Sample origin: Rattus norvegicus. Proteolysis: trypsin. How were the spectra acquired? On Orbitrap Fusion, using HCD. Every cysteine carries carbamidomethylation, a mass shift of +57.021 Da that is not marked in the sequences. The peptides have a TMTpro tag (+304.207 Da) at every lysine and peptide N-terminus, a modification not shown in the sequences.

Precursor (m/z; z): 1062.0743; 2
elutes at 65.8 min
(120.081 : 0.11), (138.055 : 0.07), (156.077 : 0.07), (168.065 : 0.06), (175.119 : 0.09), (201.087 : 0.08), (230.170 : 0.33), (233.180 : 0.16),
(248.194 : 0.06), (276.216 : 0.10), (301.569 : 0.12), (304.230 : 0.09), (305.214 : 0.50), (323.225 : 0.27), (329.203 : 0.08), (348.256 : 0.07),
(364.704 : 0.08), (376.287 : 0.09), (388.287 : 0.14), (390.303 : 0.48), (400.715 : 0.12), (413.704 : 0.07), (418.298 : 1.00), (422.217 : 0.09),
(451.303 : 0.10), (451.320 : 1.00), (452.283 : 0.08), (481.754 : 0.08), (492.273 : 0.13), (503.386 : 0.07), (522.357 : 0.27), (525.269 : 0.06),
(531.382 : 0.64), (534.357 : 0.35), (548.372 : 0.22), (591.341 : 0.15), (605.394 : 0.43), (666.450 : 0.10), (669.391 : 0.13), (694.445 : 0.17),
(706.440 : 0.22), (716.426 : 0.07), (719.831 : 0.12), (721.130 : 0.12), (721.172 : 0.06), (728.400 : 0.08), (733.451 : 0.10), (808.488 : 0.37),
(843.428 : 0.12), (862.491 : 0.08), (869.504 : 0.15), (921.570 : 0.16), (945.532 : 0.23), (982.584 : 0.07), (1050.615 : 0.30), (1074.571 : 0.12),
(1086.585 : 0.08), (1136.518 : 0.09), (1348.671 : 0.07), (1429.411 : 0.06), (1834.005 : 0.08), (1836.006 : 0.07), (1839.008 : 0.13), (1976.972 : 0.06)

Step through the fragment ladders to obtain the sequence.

A neutral mass of 2122.134 Da follows from the precursor at m/z 1062.0743 with charge 2+.

For the y series, read from the C-terminus and start from water plus a proton (19.018):
y1 451.320: +432.302 = K(+304.21)
y2 522.357: +71.037 = A
y3 669.391: +147.034 = M(+15.99)
Mass difference, last y ion to MH+: 1453.75 = residues left unassigned

b-ion ladder, read starting at the N-terminus, from a single proton (1.007):
b1 418.298: +417.291 = L/I with the terminal +304.21
b2 531.382: +113.084 = L/I
b3 694.445: +163.063 = Y
b4 808.488: +114.043 = N
b5 921.570: +113.082 = L/I
b6 1050.615: +129.045 = E

Given the precursor mass, the b ion at 1050.615 and the y ion at 669.391 break bonds that are 404.14 apart: residues left unassigned

Combined: LLYNLE(404.14 Da)M[+15.9949]AK. These steps give only the mass of each gap. Leu and Ile weigh the same, so both are written L.

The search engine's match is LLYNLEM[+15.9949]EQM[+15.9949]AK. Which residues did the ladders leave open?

The gap of 404.14 is M[+15.9949]EQ, calculated 404.137.
Calculated mass 2122.130 Da; observed 2122.134 Da.

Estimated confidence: 0.99
Marked peaks: cleaved tag at 305.214 | a1 at 390.303 | b1 at 418.298 | y1 at 451.320 | a2 at 503.386 | y2 at 522.357 | b2 at 531.382 | y3-CH4SO at 605.394 | a3 at 666.450 | y3 at 669.391 | b3 at 694.445 | y4-CH4SO at 733.451 | b4 at 808.488 | y5-CH4SO at 862.491 | b5 at 921.570 | b6 at 1050.615